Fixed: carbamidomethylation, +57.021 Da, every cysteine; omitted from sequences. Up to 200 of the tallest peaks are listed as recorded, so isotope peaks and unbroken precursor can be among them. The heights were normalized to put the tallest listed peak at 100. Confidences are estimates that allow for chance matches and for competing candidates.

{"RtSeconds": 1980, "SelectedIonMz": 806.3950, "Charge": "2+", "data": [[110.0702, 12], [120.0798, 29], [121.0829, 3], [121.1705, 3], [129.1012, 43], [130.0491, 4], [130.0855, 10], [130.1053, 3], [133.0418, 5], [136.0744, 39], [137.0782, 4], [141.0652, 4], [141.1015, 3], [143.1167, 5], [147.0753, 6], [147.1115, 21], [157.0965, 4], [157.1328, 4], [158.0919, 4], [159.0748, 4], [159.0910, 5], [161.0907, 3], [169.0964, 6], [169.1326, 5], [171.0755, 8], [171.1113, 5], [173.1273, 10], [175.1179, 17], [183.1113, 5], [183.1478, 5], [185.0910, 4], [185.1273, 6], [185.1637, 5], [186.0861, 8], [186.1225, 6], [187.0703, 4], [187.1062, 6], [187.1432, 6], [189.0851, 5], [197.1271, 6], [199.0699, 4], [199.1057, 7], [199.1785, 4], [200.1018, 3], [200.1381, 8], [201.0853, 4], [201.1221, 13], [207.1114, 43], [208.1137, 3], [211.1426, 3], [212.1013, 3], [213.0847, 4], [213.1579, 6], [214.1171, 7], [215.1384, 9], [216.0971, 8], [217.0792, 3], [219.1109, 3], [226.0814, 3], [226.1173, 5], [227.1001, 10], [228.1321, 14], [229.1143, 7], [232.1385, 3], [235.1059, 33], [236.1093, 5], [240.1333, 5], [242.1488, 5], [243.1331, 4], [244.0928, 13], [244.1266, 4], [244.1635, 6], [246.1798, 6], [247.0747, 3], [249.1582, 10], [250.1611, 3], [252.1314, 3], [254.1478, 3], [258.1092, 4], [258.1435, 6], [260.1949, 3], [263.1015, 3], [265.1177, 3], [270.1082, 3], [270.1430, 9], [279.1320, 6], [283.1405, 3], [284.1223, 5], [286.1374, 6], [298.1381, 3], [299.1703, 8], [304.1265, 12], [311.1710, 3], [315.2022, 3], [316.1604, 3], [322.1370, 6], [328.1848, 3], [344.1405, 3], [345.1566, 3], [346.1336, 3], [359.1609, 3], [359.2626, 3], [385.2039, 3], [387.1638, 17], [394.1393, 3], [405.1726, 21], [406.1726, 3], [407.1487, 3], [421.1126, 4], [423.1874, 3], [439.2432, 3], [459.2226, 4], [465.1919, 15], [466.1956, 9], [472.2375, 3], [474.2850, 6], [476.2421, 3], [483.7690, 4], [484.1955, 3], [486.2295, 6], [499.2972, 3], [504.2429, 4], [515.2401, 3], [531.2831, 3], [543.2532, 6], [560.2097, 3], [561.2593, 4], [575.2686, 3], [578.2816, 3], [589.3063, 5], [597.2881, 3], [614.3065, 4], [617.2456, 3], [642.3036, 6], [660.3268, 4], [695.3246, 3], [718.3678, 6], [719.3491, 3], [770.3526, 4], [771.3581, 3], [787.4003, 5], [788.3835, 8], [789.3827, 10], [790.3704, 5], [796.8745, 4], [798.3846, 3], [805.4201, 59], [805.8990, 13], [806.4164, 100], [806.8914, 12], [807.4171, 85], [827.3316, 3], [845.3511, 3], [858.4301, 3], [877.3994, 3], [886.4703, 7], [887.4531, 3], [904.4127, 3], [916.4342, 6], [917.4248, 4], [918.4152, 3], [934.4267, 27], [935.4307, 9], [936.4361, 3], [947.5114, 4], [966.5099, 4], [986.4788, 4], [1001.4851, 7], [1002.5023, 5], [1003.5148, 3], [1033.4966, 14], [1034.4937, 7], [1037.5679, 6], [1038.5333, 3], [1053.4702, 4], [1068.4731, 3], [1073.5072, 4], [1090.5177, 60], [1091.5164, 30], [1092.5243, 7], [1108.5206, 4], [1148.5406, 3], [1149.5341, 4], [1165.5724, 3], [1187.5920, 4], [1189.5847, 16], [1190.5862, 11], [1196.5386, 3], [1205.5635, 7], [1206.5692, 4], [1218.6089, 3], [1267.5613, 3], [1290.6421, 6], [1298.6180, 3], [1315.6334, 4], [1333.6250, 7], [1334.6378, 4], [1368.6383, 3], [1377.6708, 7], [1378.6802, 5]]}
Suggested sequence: SFSTVGVESEDDLVK (confidence 99%)
Modifications: none; Elemental formula: C69H110N16O28; Calculated mass: 1610.7675 Da; Cleavage: one end was not made by the enzyme; Residues the ladder does not order: S1-F2, E8-D11
Fragment ions: 1090.5177 is y10, 129.1012 is y1-H2O, 207.1114 is a2, 235.1059 is b2, 1091.5164 is y10 13C, 120.0798 is imm F, 934.4267 is y8, 405.1726 is b4-H2O, 147.1115 is y1, 1189.5847 is y11, 1033.4966 is y9, 304.1265 is b3-H2O, 1190.5862 is y11 13C, 130.0855 is y1-NH3, 935.4307 is y8 13C, 1034.4937 is y9 13C, 1092.5243 is y10 13C2, 1377.6708 is y13, 286.1374 is GVE internal, 1290.6421 is y12, 322.1370 is b3, 246.1798 is y2, 258.1435 is TVG internal, 474.2850 is y4, 240.1333 is TVG-H2O internal, 1378.6802 is y13 13C, 236.1093 is b2 13C, 660.3268 is b7-H2O, 504.2429 is b5-H2O, 561.2593 is b6-H2O, 208.1137 is a2 13C, 359.2626 is y3, 936.4361 is y8 13C2, 385.2039 is VGVE internal, 130.1053 is y1-H2O 13C, 344.1405 is DDL internal, 423.1874 is b4, 121.0829 is imm F 13C, 406.1726 is b4-H2O 13C, 328.1848 is DLV internal

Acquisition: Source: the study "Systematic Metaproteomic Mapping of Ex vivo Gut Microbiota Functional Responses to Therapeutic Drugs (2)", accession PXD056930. Recorded for this sample: organism: human gut metagenome; material: feces (ex vivo cultured gut microbiota). Enzymatic digestion was performed using trypsin. Instrument: Orbitrap Exploris 480 (fragmentation by HCD).